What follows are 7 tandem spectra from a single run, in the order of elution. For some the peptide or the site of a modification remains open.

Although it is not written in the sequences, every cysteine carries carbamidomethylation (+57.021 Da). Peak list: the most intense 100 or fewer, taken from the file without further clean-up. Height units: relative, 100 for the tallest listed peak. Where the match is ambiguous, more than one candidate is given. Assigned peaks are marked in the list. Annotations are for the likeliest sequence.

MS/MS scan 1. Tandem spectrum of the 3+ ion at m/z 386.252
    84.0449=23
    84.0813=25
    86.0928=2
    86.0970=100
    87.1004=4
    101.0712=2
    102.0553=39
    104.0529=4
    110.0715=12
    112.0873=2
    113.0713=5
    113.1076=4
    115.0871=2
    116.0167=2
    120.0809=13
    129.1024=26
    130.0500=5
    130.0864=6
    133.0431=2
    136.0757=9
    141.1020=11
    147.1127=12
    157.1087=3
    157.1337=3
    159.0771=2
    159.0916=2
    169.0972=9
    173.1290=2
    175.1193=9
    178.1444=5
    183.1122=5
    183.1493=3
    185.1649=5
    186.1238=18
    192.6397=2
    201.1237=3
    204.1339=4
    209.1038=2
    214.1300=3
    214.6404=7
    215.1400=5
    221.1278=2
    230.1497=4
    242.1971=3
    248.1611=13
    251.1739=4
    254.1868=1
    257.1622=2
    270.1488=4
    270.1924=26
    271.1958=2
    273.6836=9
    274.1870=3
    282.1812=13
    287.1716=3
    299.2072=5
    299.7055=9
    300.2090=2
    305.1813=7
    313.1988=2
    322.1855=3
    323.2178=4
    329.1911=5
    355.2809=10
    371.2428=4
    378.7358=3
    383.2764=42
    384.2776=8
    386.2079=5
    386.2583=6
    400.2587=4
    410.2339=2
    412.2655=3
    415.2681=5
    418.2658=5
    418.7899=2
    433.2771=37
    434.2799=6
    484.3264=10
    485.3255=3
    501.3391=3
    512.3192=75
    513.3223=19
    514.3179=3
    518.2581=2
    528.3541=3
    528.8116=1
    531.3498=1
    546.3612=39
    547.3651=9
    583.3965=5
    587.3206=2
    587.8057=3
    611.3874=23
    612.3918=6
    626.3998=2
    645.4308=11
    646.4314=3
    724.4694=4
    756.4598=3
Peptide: not identified
Neutral mass: 1155.734 Da

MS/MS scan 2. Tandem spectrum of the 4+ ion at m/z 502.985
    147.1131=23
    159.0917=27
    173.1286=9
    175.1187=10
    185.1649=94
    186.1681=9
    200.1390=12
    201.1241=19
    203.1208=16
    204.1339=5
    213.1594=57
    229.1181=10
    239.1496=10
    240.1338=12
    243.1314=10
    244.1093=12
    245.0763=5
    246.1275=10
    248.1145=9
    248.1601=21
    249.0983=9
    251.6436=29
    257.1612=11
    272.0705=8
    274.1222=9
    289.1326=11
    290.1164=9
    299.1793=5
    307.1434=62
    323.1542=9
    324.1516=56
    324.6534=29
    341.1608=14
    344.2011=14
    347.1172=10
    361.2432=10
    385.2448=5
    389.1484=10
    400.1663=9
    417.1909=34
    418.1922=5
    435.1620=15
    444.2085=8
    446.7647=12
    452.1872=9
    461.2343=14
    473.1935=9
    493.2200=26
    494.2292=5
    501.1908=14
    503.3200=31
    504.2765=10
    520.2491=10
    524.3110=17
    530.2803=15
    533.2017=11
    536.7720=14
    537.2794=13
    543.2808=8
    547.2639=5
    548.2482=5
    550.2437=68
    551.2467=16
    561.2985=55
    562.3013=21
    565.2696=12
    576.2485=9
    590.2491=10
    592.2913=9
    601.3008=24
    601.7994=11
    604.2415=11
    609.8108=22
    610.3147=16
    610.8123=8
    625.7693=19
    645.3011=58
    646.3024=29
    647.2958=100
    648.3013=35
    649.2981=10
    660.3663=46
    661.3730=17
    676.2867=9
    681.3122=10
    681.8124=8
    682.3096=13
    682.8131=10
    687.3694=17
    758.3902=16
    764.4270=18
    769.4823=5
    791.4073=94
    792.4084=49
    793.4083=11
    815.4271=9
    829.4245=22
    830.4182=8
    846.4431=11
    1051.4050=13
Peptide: unknown
Neutral mass: 2007.911 Da

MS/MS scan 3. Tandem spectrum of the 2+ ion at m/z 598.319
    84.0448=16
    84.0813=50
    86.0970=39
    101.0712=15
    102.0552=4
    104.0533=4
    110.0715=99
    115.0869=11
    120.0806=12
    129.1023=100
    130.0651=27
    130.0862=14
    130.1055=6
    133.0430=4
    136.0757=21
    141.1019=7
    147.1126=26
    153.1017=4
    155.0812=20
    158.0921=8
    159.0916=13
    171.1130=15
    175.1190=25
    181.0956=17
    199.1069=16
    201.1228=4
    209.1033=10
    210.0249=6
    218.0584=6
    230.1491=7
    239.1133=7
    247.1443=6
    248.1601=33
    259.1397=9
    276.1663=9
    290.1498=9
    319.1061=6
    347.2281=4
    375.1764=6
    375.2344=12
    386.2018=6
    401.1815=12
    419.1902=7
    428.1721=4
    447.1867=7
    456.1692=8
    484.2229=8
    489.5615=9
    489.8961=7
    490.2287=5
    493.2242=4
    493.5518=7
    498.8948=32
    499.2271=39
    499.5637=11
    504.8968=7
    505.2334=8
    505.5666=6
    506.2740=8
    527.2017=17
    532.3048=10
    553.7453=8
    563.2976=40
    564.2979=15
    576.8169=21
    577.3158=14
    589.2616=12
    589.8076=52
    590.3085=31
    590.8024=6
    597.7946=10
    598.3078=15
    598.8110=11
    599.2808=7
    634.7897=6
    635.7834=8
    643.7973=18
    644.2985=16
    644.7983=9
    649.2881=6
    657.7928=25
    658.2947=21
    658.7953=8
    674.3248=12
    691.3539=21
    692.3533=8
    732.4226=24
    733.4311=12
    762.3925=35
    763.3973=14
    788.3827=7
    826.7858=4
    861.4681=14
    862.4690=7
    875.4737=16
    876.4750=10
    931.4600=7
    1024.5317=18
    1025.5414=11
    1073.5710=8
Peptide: no reliable match
Neutral mass: 1194.623 Da

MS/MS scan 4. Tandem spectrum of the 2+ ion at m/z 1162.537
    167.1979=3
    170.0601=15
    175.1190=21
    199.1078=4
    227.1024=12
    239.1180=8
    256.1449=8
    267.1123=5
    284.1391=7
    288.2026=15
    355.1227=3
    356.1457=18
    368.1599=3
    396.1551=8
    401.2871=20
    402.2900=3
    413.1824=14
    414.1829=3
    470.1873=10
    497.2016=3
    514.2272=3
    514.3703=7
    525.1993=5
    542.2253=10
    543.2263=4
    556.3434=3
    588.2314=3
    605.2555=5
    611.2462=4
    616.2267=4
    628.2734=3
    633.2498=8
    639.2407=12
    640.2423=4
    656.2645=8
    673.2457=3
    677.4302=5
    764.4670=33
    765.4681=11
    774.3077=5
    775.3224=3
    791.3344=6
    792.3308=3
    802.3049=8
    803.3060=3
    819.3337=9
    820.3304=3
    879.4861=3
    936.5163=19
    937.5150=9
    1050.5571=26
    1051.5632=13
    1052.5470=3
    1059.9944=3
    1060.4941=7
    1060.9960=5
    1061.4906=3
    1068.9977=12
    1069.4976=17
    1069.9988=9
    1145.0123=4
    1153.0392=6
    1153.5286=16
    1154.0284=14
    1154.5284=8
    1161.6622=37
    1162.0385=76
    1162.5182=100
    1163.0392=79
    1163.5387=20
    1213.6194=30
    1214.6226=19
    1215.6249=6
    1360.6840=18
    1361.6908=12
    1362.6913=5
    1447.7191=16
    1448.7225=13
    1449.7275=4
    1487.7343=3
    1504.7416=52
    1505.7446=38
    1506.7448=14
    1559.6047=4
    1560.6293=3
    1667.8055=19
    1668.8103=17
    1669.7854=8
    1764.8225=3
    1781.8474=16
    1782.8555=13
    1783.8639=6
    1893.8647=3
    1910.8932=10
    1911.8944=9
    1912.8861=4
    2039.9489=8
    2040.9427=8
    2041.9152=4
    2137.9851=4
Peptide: unknown
Neutral mass: 2323.059 Da

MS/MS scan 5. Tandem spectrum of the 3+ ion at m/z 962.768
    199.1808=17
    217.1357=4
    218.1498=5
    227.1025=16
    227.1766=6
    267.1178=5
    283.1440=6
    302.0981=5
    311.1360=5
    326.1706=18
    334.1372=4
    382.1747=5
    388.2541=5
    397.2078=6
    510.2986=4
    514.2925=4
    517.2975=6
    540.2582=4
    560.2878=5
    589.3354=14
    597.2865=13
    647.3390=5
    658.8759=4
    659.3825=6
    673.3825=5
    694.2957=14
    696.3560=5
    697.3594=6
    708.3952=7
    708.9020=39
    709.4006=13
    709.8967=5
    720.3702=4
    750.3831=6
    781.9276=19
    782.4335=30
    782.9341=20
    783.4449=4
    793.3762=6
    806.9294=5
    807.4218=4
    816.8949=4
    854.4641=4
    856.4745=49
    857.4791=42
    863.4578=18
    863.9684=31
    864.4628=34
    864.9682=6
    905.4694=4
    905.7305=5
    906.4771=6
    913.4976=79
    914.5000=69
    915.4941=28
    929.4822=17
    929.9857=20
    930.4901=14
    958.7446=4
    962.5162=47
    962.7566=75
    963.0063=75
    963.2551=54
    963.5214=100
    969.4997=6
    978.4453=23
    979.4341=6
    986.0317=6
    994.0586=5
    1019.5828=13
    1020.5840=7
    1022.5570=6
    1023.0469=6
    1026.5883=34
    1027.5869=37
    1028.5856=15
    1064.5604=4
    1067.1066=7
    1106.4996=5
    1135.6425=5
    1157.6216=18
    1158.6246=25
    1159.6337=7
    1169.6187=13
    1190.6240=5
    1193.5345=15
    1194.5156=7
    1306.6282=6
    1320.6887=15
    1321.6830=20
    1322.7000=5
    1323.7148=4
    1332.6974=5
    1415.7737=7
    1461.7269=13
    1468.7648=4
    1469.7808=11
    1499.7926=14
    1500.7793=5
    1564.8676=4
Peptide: unidentified
Neutral mass: 2885.282 Da

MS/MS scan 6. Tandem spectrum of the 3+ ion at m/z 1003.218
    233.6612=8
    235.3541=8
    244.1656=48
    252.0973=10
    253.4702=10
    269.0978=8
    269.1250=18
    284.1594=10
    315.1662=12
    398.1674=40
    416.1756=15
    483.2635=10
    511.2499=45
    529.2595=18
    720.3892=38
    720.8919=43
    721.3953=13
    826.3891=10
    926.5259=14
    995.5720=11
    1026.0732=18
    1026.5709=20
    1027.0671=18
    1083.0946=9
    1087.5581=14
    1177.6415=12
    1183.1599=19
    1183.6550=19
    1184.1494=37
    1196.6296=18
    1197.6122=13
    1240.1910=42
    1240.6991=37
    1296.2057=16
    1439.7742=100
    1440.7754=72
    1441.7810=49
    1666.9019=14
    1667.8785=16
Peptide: no confident match
Neutral mass: 3006.632 Da
A peptide near this m/z would explain some peaks: EGTQLINSILASLNLPAAIEDLSGDKVPK/3 at m/z 1002.88, with 244.1656 y2+; 416.1756 b4+; 529.2595 b5+; 1087.5581 y10+; 1439.7742 y14+; 1666.9019 y16+

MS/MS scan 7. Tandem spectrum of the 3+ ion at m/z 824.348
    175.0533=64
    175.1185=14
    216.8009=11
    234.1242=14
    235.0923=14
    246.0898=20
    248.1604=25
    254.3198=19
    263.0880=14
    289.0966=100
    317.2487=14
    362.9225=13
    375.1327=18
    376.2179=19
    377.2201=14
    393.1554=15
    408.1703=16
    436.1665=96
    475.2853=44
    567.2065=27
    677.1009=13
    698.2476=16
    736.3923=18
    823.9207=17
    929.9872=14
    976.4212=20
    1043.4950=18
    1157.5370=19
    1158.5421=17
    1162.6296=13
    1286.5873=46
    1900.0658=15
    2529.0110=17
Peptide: no peptide assigned
Neutral mass: 2470.022 Da

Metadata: The sample was sourced from Nematostella vectensis. Enzymatic digestion was performed using trypsin. The fragmentation method was HCD, and the measurements were made on Q Exactive.